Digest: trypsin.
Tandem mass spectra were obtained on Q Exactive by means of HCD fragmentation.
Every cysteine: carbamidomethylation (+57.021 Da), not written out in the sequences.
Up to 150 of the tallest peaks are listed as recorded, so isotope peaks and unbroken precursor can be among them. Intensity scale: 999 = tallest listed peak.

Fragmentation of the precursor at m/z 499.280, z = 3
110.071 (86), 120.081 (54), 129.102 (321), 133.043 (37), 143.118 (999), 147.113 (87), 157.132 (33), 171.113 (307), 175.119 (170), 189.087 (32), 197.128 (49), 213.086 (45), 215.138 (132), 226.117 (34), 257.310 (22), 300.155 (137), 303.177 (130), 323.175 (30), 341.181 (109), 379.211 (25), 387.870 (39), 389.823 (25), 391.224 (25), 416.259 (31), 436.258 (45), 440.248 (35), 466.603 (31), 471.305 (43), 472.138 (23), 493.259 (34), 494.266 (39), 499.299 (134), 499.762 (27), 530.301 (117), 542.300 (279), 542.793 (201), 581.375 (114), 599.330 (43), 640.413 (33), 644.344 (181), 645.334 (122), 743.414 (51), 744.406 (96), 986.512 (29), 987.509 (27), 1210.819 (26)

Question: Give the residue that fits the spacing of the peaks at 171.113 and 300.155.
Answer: Observed 129.042, residue mass 129.043, matched to glutamate (E).

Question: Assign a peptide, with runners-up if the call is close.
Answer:
1. GIELPDKVNNIGAR [99%]

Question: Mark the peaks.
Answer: [(143.118, "a2"), (171.113, "b2"), (175.119, "y1"), (213.086, "PD internal"), (300.155, "b3"), (303.177, "y3"), (341.181, "PDK internal"), (416.259, "y4"), (436.258, "y8 2+"), (440.248, "PDKV internal"), (530.301, "y5"), (542.300, "y10 2+"), (644.344, "y6"), (743.414, "y7")]

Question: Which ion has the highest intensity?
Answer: m/z 143.118 is a2: the first 2 residues (GI), charge 1+, minus CO.